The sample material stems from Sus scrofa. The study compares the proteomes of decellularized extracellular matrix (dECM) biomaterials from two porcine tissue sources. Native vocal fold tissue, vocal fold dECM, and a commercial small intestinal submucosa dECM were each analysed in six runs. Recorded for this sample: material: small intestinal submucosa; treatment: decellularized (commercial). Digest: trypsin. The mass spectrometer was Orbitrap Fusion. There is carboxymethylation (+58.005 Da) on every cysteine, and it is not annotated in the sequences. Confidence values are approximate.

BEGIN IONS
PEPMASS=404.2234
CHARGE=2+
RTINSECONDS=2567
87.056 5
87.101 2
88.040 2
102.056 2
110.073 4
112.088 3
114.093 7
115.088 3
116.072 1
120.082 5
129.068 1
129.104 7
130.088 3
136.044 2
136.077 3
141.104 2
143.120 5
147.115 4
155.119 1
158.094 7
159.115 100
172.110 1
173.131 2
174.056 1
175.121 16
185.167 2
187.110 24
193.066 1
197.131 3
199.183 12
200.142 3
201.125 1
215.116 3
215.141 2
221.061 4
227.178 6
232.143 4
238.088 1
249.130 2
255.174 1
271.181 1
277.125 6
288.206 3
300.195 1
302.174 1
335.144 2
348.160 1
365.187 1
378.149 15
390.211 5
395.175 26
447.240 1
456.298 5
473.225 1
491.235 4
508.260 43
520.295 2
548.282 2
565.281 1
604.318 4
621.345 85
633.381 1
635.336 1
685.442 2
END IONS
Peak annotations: 175.121 [y1], 232.143 [y2], 395.175 [y3], 508.260 [y4], 621.345 [y5], 187.110 [b2], 300.195 [b3], 158.094 [y1-NH3], 215.116 [y2-NH3], 378.149 [y3-NH3], 491.235 [y4-NH3], 604.318 [y5-NH3], 159.115 [a2], 193.066 [int. M(+31.99)G-CO], 199.183 [int. LI-CO], 221.061 [int. M(+31.99)G], 227.178 [int. LI], 249.130 [int. IM(+31.99)-CO], 277.125 [int. IM(+31.99)], 390.211 [int. LIM(+31.99)], 112.088 [Imm-R-NH3]
Best hit: SVLIM(+31.99)GR
P(correct): 90%
Chemical formula: C33H62N10O11S
Calculated monoisotopic mass: 806.4320 Da
Precursor error: +0.3 ppm
Intensity explained: 78%
Cleavages seen: 5 of 6
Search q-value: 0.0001
Residues whose order the peaks leave open: S1-V2